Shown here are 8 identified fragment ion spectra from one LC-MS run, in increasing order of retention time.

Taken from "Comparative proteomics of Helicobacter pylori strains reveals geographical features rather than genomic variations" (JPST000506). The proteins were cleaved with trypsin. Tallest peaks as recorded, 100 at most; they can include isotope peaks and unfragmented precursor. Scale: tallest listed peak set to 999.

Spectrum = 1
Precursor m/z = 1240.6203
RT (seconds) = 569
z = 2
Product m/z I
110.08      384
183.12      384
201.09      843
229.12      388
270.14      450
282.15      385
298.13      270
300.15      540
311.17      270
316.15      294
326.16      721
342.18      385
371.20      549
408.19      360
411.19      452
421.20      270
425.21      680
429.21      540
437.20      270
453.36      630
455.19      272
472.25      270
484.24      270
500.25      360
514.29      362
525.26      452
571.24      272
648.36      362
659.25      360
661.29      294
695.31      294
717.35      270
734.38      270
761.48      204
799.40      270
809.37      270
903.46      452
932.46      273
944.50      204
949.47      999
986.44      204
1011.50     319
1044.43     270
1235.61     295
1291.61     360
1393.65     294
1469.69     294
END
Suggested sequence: EVAEAVAFLLSDHSSYITGETLK (90%)
Error: -8.9 ppm; Share of listed intensity explained: 27%
Peak labels:
b3	300.15
b4	429.21
b4-H2O	411.19
b2	229.12
b3-H2O	282.15
y6	648.36
b5	500.25
y9	1011.50
y11	1235.61
int. LSD	316.15
b14	1469.69
y17-H2O++	932.46
b8-H2O	799.40

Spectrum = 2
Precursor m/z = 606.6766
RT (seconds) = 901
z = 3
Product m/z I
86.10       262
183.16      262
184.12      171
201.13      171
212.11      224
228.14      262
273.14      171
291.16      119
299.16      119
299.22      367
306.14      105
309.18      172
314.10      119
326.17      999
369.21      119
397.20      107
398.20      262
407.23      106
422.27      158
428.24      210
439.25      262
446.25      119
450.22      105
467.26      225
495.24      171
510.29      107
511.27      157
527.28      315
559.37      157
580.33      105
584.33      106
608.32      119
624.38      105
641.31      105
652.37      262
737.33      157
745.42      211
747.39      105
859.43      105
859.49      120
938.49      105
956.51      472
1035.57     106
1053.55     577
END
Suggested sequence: IGGVPLDLPPNWLEGLK (90%)
Error: -0.4 ppm; Share of listed intensity explained: 50%; From protein: NADH-quinone oxidoreductase subunit D (nuoD, O25853); Protein's organism: Helicobacter pylori
Peak labels:
int. PLD	326.17
y9	1053.55
y8	956.51
y9++	527.28
b3	228.14
int. PLDL	439.25
b7	652.37
y6	745.42
y4-H2O	428.24
b4-H2O	309.18
int. PNWL	511.27
y7	859.49
y4	446.25
int. PPNWL	608.32
y9-H2O	1035.57
y8-H2O	938.49

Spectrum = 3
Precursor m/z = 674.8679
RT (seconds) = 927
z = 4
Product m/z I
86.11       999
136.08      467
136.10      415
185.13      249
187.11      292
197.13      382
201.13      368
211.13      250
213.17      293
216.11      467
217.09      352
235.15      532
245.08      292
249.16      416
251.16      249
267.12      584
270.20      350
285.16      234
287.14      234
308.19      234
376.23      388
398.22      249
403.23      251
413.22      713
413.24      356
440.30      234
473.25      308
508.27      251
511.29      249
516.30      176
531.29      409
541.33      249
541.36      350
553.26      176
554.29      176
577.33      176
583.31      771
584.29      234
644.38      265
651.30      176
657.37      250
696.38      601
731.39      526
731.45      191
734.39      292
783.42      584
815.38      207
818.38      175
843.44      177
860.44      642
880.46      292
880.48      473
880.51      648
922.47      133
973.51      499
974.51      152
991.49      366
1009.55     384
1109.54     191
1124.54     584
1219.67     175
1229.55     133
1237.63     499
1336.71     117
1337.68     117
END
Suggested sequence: IASQIGSGLTGVLYVLDEPSIGLHEK (90%)
Error: -0.3 ppm; Share of listed intensity explained: 31%; From protein: UvrABC system protein A (uvrA, P56474); Protein's organism: Helicobacter pylori
Peak labels:
y5	583.31
y3	413.22
y6	696.38
y7	783.42
y10	1124.54
y11	1237.63
y8	880.48
int. VLY	376.23
y9	1009.55
y9-H2O	991.49
y4-H2O	508.27
b7	657.37
b2	185.13
int. ASQ	287.14
y10-NH3++	554.29
y11-H2O	1219.67
y12	1336.71

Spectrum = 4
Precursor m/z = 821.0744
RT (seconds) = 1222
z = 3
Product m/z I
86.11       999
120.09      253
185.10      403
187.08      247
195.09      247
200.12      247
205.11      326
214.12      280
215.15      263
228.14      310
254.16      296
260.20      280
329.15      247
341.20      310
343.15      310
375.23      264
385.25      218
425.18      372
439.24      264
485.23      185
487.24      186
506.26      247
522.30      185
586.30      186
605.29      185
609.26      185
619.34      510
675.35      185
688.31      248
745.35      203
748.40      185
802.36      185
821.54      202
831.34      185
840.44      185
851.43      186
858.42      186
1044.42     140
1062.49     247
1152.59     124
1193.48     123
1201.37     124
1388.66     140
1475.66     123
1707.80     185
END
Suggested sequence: NAALSLTMSPSVNLDAQELMDIK (90%)
Error: -9.2 ppm; Share of listed intensity explained: 24%; From protein: Large ribosomal subunit protein uL1 (rplA, Q9ZK21); Protein's organism: Helicobacter pylori
Peak labels:
y5	619.34
int. NLD	343.15
y2	260.20
b5-H2O	439.24
y3	375.23
y4	506.26
y9	1062.49
y7-H2O	858.42
y6	748.40
y12	1388.66

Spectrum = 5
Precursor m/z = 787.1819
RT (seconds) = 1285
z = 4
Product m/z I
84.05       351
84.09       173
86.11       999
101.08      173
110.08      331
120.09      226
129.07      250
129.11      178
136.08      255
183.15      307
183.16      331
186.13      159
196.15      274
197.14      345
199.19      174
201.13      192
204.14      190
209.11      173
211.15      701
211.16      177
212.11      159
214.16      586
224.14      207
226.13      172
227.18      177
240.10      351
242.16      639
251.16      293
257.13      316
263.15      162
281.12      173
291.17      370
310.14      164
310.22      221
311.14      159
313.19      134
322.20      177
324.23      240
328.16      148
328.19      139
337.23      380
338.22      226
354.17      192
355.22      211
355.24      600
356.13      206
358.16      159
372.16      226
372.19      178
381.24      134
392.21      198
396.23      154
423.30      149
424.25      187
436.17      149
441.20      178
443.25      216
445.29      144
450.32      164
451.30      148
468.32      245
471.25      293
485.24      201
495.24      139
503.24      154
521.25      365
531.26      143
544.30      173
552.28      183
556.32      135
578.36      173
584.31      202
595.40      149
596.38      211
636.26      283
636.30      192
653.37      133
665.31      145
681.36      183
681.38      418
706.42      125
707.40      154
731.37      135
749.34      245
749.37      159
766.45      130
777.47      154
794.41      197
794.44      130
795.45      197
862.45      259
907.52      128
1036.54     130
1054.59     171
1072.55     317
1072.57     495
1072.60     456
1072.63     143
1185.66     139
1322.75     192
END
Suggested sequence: QILIQQALGSNNPIVYAHLPIILDETSGK (99%)
Error: -6.3 ppm; Share of listed intensity explained: 39%; From protein: Glutamate--tRNA ligase (gltX, A0AB37V0A2); Protein's organism: Helicobacter pylori
Peak labels:
b2	242.16
b3	355.24
a2	214.16
y10	1072.60
int. PIVYAH	681.38
b3-H2O	337.23
y3	291.17
y5	521.25
int. ILDE	471.25
y8	862.45
b4	468.32
int. LPI	324.23
b3-NH3	338.22
int. PIV	310.22
b5	596.38
b2-H2O	224.14
y4	392.21
b7	795.45
y6	636.30
y12	1322.75
int. LGSN	372.19
b5-H2O	578.36
y10-H2O	1054.59
y6-NH3++	310.14
b4-H2O	450.32
int. LDE	358.16
y7	749.37
y5-H2O	503.24
b6-NH3	707.40
b7-H2O	777.47
int. QQA	328.16
b4-NH3	451.30
y11	1185.66
y7-H2O	731.37
int. QAL	313.19
y12-NH3++	653.37
b6-H2O	706.42

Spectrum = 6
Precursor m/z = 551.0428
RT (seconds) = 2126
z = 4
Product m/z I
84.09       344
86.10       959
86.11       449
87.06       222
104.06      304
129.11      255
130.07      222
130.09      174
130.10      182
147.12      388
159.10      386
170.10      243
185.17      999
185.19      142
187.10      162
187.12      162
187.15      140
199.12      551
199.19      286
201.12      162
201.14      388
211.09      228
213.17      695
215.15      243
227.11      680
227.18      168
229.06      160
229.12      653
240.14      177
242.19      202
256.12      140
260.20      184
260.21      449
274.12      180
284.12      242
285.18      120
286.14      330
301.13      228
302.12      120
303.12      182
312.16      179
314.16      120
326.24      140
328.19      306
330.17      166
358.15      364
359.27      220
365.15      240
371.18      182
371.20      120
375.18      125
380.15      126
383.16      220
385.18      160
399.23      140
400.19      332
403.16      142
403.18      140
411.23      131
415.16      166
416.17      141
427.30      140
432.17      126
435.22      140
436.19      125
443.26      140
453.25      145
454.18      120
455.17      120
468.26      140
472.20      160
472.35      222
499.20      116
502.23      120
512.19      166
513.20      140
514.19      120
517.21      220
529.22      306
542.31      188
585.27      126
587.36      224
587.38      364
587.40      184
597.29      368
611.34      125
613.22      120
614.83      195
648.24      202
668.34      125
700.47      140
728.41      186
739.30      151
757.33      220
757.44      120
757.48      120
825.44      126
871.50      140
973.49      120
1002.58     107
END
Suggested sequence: VLITDWNMPEMNGLDLVIK (99%)
Error: +6.8 ppm; Share of listed intensity explained: 34%; From protein: Response regulator (F7218_01385, A0A0J8HCK5); Protein's organism: Helicobacter pylori
Peak labels:
a2	185.17
b2	213.17
int. MPE	358.15
y5	587.38
int. NGLD	400.19
int. GLD	286.14
int. DLV	328.19
int. PEMNG	529.22
y4	472.35
y3	359.27
int. TDWN	517.21
y2-H2O	242.19
y11++	614.83
b5	542.31
b6	728.41
y2	260.20
int. MNG	303.12
int. ITD-H2O	312.16
y1-NH3	130.09
int. ITD	330.17
int. TDW	403.16
b3	326.24
b4	427.30
int. LITD	443.26
int. GLDL	399.23
y6	700.47
y8	871.50
b7-NH3	825.44
int. EMNG	432.17
y5-H2O++	285.18
y7	757.48
b8	973.49
y9	1002.58

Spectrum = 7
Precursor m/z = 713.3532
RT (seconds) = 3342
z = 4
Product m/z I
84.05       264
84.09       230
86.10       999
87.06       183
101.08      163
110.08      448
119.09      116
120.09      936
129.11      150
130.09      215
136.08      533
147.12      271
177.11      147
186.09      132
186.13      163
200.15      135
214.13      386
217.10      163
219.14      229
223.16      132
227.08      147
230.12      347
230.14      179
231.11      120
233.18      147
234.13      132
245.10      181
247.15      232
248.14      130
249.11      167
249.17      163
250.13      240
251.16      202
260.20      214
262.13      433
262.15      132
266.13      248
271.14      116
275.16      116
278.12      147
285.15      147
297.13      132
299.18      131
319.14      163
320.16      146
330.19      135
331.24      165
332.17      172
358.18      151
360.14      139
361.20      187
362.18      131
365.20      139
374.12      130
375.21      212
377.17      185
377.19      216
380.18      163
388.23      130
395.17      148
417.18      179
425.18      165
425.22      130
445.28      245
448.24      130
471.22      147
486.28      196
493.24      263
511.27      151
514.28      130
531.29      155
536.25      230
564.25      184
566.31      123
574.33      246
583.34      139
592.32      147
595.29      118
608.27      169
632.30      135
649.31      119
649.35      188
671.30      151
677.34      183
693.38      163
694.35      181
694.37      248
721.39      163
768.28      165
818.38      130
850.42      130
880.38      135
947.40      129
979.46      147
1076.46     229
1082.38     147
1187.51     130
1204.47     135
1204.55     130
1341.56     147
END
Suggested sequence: VGIFNYITQFVNIHQEEEDENALK (90%)
Error: -1.2 ppm; Share of listed intensity explained: 13%
Peak labels:
y5	574.33
y4	445.28
y9	1076.46
y2	260.20
b6-NH3	677.34
b6	694.35
y3	331.24
b5	531.29
y11++	671.30
y11	1341.56
b5-NH3	514.28
y7	818.38
y10-NH3	1187.51
y10	1204.55
y8	947.40

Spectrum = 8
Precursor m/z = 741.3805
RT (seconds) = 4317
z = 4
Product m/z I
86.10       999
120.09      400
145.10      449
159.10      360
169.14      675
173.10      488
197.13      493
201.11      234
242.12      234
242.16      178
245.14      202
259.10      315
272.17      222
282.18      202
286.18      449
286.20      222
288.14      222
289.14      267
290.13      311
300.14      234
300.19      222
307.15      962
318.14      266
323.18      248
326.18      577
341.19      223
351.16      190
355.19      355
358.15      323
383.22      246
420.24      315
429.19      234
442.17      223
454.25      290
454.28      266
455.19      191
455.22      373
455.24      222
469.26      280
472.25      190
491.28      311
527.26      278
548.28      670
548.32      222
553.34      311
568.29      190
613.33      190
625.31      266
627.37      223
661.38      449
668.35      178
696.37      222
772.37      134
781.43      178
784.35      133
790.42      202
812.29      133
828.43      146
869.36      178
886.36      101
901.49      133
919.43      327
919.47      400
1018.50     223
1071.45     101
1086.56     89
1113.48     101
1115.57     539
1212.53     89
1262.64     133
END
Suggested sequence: TALVSVMWANNETGLIFPVEEIGAIC[Carbamidomethyl]K (90%)
Error: -1.7 ppm; Share of listed intensity explained: 37%; From protein: cysteine desulfurase (AA973_01085, A0A1A9H9L5); Protein's organism: Helicobacter pylori
Peak labels:
y2	307.15
y5	548.28
int. PVE	326.18
y10	1115.57
a2	145.10
b3	286.18
y6	661.38
y8	919.47
int. PVEE	455.22
y3	420.24
y4	491.28
b6-H2O	553.34
b5-H2O	454.25
y2-H2O	289.14
y9	1018.50
int. TGL	272.17
y7	790.42
y7-H2O	772.37
y8-H2O	901.49
y11	1262.64